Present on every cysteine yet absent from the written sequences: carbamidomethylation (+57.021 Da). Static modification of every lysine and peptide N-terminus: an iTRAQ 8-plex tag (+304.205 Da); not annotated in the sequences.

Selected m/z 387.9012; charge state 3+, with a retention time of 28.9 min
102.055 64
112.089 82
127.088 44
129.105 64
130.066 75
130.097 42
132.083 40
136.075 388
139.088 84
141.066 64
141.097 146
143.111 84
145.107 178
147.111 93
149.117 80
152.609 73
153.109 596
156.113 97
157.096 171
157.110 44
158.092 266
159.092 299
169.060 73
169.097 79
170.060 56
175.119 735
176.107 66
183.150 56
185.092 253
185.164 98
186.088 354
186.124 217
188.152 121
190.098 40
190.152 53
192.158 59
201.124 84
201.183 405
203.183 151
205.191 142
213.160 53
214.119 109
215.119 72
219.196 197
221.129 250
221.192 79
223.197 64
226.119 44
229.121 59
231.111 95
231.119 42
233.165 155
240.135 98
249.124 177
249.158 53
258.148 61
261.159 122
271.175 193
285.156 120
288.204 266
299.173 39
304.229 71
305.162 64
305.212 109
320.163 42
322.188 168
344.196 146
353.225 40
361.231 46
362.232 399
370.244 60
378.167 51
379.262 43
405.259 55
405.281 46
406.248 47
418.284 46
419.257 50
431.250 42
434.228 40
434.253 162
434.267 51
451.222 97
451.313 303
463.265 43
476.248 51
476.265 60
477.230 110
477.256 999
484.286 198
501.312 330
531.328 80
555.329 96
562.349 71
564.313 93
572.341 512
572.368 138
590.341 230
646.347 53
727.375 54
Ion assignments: [(175.119, "y1"), (501.312, "y5"), (572.341, "y6"), (477.256, "b2"), (590.341, "b3"), (158.092, "y1-NH3"), (484.286, "y5-NH3"), (555.329, "y6-NH3"), (562.349, "a3"), (305.212, "tag ion")]
Best match: DGLALGVGR
How sure: fairly high, 85%
Modified residues: only the fixed ones
Chemical formula: C43[13C]7H88N15[15N]O15
Theoretical neutral mass: 1160.6820 Da
Explained intensity: 26%
Backbone bonds with an ion: 4 of 8
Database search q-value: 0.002
Organism: Felis catus
Observed mass: 1160.682 Da

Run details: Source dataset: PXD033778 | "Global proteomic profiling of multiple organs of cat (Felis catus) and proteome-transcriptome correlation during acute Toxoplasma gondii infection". Sample source (organism): Felis catus. Experimental condition: time: 7 days post-infection. Protein cleavage by trypsin. Note that the instrument was TripleTOF 5600.